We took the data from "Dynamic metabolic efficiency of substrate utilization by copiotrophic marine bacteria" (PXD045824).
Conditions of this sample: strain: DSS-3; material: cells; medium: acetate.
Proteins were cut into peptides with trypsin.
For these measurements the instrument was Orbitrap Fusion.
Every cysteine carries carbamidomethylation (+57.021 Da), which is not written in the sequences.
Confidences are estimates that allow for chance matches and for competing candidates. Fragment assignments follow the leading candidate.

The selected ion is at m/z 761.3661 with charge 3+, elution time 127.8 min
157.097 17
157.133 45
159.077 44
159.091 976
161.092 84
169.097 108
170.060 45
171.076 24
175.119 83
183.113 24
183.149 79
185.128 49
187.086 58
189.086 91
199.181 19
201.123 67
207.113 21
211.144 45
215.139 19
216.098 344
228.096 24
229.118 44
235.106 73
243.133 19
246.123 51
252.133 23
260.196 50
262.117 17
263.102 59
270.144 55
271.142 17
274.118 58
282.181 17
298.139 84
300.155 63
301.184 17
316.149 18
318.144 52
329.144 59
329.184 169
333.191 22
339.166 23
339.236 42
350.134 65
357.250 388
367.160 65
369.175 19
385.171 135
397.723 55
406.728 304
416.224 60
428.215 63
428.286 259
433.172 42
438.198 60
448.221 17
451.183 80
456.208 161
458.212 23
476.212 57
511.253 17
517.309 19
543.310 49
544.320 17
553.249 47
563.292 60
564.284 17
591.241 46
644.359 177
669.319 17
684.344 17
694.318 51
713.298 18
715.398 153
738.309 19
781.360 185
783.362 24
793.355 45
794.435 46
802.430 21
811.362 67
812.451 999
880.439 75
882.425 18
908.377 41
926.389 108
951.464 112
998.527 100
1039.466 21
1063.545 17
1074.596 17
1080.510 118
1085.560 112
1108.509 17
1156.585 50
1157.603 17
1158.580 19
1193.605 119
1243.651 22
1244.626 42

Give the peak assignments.
- 260.20: y2 +LK
- 357.25: y3 +P
- 428.29: y4 +A
- 543.31: y5 +D
- 644.36: y6 +T
- 715.40: y7 +A
- 812.45: y8 +P
- 406.73: y8 2+
- 998.53: y9 +W
- 1085.56: y10 +S
- 1156.59: y11 +A
- 189.09: b2 +TS
- 451.18: b4 +FD
- 811.36: b8
- 926.39: b9 +D
- 1039.47: b10 +L
- 339.24: y3-H2O
- 794.44: y8-H2O
- 397.72: y8-H2O 2+
- 171.08: b2-H2O
- 318.14: b3-H2O
- 433.17: b4-H2O
- 793.36: b8-H2O
- 908.38: b9-H2O
- 161.09: a2
- 783.36: a8
- 157.10: int GV
- 159.08: int SA
- 169.10: int PA
- 183.11: int LS-H2O
- 183.15: int PL-CO
- 201.12: int LS
- 207.11: int SF-CO
- 211.14: int PL
- 229.12: int DL
- 235.11: int SF
- 246.12: int SW-CO
- 252.13: int PAT-H2O
- 262.12: int FGG
- 263.10: int FD
- 270.14: int PAT
- 274.12: int SW
- 282.18: int APL
- 298.14: int DLS-H2O
- 316.15: int DLS
- 329.14: int GGVD
- 350.13: int SFD
- 385.17: int PATD
- 456.21: int PATDA
- 159.09: W immonium

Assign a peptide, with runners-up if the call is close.
TSFDFGGVDLSASWPATDAPLK
Conf.: 90%
Runners-up: -

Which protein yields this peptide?
AsmA family protein (SPO0945, Q5LUV7, Ruegeria pomeroyi), residues 167 to 188.

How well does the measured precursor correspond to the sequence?
Computed m/z 761.3707, giving -6.0 ppm error.

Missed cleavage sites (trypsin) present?
No, none.